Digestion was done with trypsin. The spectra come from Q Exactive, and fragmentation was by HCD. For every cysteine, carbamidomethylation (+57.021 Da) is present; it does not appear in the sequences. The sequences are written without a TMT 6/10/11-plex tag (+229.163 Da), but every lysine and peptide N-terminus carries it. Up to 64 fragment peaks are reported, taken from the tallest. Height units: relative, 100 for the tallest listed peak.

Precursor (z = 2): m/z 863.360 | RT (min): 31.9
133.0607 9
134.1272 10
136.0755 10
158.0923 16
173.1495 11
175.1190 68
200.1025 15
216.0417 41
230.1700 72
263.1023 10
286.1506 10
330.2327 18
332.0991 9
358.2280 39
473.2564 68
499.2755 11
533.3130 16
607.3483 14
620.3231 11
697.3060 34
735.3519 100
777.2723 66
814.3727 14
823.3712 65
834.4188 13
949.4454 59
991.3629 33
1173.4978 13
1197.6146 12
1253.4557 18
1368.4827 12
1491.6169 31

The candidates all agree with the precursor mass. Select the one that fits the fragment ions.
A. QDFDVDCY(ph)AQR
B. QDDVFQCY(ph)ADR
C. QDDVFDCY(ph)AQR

A
Matched fragment ions of the b and y series: 11 for A, 6 for B and 8 for C.

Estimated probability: 99%
What each peak is: 136.0755: imm. Y; 158.0923: y1-NH3; 175.1190: y1; 200.1025: internal AQ; 216.0417: imm. Y(ph); 230.1700: intact tag; 263.1023: internal DF; 286.1506: y2-NH3; 330.2327: a1; 358.2280: b1; 473.2564: b2; 620.3231: b3; 735.3519: b4; 777.2723: y5; 814.3727: precursor-H3PO4^2+; 834.4188: b5; 949.4454: b6; 991.3629: y7; 1253.4557: y9; 1368.4827: y10